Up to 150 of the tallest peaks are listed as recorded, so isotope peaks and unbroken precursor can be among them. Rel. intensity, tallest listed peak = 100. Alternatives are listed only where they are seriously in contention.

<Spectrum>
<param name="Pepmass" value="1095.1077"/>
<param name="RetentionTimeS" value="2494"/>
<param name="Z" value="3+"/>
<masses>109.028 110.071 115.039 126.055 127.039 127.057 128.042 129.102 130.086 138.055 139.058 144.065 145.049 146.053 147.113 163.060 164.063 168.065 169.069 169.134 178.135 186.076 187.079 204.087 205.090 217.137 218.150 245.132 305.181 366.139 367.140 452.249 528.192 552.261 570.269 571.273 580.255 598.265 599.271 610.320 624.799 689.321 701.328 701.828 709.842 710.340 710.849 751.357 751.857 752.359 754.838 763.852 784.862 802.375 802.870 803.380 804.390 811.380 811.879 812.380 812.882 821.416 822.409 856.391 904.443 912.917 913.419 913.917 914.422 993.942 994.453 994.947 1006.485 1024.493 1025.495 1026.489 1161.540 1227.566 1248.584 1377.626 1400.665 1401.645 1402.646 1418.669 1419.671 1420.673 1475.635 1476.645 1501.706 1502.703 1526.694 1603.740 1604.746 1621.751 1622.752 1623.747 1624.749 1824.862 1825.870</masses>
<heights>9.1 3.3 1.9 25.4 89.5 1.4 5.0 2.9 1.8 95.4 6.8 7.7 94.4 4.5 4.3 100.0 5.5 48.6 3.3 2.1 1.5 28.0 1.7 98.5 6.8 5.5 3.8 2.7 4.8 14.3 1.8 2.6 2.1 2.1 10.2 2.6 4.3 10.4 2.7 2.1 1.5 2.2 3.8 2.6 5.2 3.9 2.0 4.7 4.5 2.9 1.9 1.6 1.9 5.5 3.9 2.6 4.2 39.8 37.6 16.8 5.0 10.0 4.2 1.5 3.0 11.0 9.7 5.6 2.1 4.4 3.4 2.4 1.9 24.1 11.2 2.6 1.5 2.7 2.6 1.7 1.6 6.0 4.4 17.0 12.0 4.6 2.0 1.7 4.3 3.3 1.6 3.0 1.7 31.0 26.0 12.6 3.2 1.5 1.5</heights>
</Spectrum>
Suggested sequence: IMESHPN[Glycan:HexNAc2Hex9]GTFSAK [90%]
Modifications: an N-glycan of composition HexNAc2Hex9 on N7
Calculated monoisotopic mass: 3282.3002 Da
Precursor mass error: +0.3 ppm
Share of listed intensity explained: 58%
Cleavages seen: 7 of 12
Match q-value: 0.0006
Source protein: Immunoglobulin heavy constant mu (Ighm, P01872)
Precursor neutral mass: 3282.301 Da
Residues the ladder does not order: I1-M2, E3-H5, P6-N7, G8-T9
Fragment assignments:
  147.113 y1+
  218.150 y2+
  305.181 y3+
  452.249 y4+
  610.320 y6+
  821.416 y8+
  245.132 b2+
  598.265 b5+
  129.102 y1-H2O+
  130.086 y1-NH3+
  804.390 y8-NH3+
  580.255 b5-H2O+
  217.137 a2+
  570.269 a5+
  138.055 HexNAc fragment
  144.065 HexNAc fragment
  168.065 HexNAc-2H2O
  186.076 HexNAc-H2O
  204.087 HexNAc
  366.139 HexHexNAc
  528.192 Hex2HexNAc
  709.842 Y0++
  811.380 Y1++
  912.917 Y2++
  993.942 Y3++
  1418.669 Y0+
  1621.751 Y1+
  110.071 imm. H
  139.058 HexNAc fragment iso1
  169.069 HexNAc-2H2O iso1
  187.079 HexNAc-H2O iso1
  205.090 HexNAc iso1
  367.140 HexHexNAc iso1
  571.273 a5+ iso1
  599.271 b5+ iso1
  710.340 Y0++ iso1
  811.879 Y1++ iso1
  812.380 Y1++ iso2
  812.882 Y1++ iso3
  913.419 Y2++ iso1
  913.917 Y2++ iso2
  914.422 Y2++ iso3
  994.453 Y3++ iso1
  994.947 Y3++ iso2
  1419.671 Y0+ iso1
  1420.673 Y0+ iso2
  1622.752 Y1+ iso1
  1623.747 Y1+ iso2
  1624.749 Y1+ iso3

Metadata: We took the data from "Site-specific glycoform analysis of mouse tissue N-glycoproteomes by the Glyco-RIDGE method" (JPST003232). The sample was obtained from Mus musculus. Conditions of this sample: material: spleen. Peptides were produced with trypsin as the protease. The experiment used LTQ Orbitrap Velos as its mass spectrometer.